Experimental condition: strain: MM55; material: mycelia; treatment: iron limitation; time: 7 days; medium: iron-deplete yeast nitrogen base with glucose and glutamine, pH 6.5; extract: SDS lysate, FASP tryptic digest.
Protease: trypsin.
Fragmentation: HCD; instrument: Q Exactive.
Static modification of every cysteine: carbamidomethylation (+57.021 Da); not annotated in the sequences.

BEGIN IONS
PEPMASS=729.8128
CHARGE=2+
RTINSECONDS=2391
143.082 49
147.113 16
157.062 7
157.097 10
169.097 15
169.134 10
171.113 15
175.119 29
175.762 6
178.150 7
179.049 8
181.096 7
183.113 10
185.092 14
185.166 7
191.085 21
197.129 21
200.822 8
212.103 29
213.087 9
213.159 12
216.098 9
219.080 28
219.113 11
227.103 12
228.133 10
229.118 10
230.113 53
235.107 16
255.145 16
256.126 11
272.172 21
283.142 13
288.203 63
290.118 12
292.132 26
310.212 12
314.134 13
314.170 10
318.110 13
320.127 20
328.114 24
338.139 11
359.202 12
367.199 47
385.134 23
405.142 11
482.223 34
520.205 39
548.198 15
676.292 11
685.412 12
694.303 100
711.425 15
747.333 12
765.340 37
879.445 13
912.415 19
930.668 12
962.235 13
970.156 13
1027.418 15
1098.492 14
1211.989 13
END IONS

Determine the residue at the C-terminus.
Lysine, symbol K.

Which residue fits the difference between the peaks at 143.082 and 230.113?
The two peaks differ by 87.031; this matches serine (S), residue mass 87.032.

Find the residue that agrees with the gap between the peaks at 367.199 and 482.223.
It works out to 115.024, which fits aspartate (D) (residue mass 115.027).

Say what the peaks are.
143.082  b2
147.113  y1
212.103  b3-H2O
230.113  b3
290.118  internal ASM
318.110  internal MAD
328.114  internal PDD
367.199  y3
385.134  internal PDDG
405.142  internal SMAD
482.223  y4
548.198  internal PDDGY
676.292  y6-H2O
694.303  y6
747.333  y7-H2O
765.340  y7
912.415  y8

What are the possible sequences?
AASMADFAPDDGYK
Match confidence: 0.99